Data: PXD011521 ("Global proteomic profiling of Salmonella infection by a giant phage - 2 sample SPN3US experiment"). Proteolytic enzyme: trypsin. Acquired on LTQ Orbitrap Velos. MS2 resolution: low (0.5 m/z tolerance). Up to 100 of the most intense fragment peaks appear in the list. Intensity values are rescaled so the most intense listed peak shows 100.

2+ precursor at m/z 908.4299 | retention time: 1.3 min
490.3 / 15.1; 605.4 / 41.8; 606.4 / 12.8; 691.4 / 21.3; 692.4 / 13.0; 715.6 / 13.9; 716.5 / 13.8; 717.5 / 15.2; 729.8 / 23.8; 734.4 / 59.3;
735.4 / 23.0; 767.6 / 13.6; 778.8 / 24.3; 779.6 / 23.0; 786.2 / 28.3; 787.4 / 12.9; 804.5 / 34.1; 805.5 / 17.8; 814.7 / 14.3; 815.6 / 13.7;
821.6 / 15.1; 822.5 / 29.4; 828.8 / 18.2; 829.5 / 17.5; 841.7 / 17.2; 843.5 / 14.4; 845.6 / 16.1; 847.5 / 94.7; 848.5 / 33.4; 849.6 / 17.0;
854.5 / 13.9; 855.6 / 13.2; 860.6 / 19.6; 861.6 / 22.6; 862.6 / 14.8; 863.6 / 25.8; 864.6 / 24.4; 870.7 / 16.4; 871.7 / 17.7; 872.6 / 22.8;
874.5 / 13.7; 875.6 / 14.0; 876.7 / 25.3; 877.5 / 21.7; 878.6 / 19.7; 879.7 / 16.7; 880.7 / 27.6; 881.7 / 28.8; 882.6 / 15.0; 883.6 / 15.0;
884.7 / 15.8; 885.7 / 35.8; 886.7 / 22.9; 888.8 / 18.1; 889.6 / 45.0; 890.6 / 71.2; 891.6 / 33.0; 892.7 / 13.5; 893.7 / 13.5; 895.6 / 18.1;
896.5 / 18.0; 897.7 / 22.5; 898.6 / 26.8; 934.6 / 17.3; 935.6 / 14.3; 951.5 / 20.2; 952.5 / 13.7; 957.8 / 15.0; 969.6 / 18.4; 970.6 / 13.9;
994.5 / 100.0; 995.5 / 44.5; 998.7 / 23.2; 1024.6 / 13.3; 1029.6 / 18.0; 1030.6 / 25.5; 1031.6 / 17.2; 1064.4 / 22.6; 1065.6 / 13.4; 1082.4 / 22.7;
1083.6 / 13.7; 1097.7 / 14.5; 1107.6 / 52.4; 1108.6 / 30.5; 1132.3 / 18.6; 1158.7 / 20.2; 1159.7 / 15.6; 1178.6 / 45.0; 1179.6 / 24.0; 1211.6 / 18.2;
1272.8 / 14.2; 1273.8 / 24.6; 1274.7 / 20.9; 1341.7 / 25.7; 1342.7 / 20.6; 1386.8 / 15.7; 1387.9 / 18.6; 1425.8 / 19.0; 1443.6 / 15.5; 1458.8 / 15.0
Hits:
1) TSASQYALFLEDEWR [65%]
2) TSASQYALFIEDEWR [30%]
I/L variants: identical fragment masses.
Labelled peaks, assuming the first: 490.3 -> y3 | 605.4 -> y4 | 606.4 -> y4 M+1 | 691.4 -> b7-18 | 734.4 -> y5 | 735.4 -> y5 M+1 | 804.5 -> b8-18 | 805.5 -> b8-18 M+1 | 822.5 -> b8 | 847.5 -> y6 | 848.5 -> y6 M+1 | 951.5 -> b9-18 | 969.6 -> b9 | 970.6 -> b9 M+1 | 994.5 -> y7 | 995.5 -> y7 M+1 | 1065.6 -> b10-17 | 1107.6 -> y8 | 1108.6 -> y8 M+1 | 1178.6 -> y9 | 1179.6 -> y9 M+1 | 1211.6 -> b11 | 1341.7 -> y10 | 1342.7 -> y10 M+1